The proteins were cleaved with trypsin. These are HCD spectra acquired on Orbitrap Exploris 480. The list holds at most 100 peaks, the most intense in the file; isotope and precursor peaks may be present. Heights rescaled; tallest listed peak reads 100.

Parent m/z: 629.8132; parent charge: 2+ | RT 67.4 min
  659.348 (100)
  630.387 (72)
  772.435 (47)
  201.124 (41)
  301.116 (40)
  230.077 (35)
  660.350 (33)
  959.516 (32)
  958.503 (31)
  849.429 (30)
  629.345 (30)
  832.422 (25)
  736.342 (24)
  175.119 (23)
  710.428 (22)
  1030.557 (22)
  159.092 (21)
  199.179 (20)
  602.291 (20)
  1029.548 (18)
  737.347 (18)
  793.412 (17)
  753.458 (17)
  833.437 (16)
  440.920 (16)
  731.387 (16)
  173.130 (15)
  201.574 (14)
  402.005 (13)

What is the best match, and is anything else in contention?
NDAWLPSQATR
Match confidence: very strong, 99%

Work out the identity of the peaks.
159.092: Imm-W; 175.119: y1; 230.077: b2; 301.116: b3; 659.348: y6; 660.350: y6 M+1; 772.435: y7; 958.503: y8; 1029.548: y9; 1030.557: y9 M+1

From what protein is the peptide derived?
Trafficking protein particle complex subunit 12 (Trappc12, Q8K2L8), residues 369 to 379.

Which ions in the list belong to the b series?
b2 and b3.

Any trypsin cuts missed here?
None present.

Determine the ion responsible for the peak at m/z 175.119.
m/z 175.119: y1, the last residue (R), charge 1+.